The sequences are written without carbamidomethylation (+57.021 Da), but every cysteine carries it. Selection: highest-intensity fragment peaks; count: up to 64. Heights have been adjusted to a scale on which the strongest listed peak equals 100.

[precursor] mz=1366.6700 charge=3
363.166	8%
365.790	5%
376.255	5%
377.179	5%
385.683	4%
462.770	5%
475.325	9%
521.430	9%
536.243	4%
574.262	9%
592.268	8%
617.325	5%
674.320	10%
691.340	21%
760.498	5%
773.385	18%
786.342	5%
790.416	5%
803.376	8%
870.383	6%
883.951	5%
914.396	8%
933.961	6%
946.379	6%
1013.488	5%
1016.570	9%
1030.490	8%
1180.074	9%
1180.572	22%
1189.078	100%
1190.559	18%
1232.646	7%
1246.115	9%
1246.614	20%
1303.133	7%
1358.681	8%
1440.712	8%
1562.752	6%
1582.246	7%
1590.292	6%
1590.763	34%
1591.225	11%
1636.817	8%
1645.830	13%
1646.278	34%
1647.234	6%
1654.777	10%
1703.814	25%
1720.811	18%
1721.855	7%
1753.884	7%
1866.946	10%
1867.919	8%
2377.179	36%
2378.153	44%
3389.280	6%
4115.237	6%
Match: NTFTQVVQGNEFQNIPGEQVTEEQFTDEQGNIVTKK isolated at M+1 (confidence 55%); or NTFTQVVQGNEFQN[+0.9840]IPGEQVTEEQFTDEQGNIVTKK (confidence 25%)
Observed mass: 4096.988 Da (M+1 peak)
Interpreted peaks, taking the likeliest candidate: [(1189.078, "y21^2+"), (2377.179, "y21"), (1703.814, "y30^2+"), (1180.572, "y21-17^2+"), (691.340, "b6"), (1720.811, "b15"), (773.385, "b7-17"), (674.320, "b6-17"), (475.325, "y4"), (574.262, "b5-18"), (1180.074, "y21-18^2+"), (1016.570, "y9"), (1867.919, "y33^2+"), (1636.817, "y14"), (592.268, "b5"), (363.166, "b3"), (1232.646, "y11"), (1590.292, "y28^2+"), (933.961, "y16^2+"), (377.179, "internal FTQ"), (376.255, "y3"), (790.416, "b7")]

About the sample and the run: Derived from Homo sapiens. The erythroleukemia cell lines K562 and UT7 were analysed alongside, and each sample was split into SCX fractions. Conditions of this sample: material: cord blood-derived erythroid cells; fraction: SCX fraction 2; method: Q Exactive, label-free. Protein digestion was performed with trypsin. Precursors were fragmented using HCD.